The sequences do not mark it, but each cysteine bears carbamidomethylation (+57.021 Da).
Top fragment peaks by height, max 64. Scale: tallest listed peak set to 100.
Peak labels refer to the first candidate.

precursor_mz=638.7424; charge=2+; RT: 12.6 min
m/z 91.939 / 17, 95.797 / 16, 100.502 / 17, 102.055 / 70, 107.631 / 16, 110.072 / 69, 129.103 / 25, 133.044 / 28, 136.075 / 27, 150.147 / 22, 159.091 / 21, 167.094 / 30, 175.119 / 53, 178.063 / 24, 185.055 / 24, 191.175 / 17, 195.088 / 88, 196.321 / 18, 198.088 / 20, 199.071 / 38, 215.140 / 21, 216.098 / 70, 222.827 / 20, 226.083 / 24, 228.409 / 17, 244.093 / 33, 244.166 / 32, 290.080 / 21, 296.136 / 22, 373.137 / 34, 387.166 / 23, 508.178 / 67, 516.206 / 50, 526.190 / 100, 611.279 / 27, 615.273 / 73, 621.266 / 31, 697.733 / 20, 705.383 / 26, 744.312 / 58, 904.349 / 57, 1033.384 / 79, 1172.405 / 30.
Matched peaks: {"y(1) +R": 175.12, "y(3) +N[-17.0265]D": 387.17, "y(4) +E": 516.21, "y(5) +V": 615.27, "y(6) +E": 744.31, "y(7) +C": 904.35, "y(8) +E": 1033.38, "b(2) +NE": 244.09, "b(3) +E": 373.14, "b(2)-H2O": 226.08, "a(2)": 216.10, "immonium E": 102.06, "immonium C(cam)": 133.04}
Interpretation: NEECEVEN[-17.0265]DR
Confidence: moderate, 75%
Observed mass: 1275.470 Da

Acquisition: Proteolysis was carried out with trypsin. Fragmentation: HCD.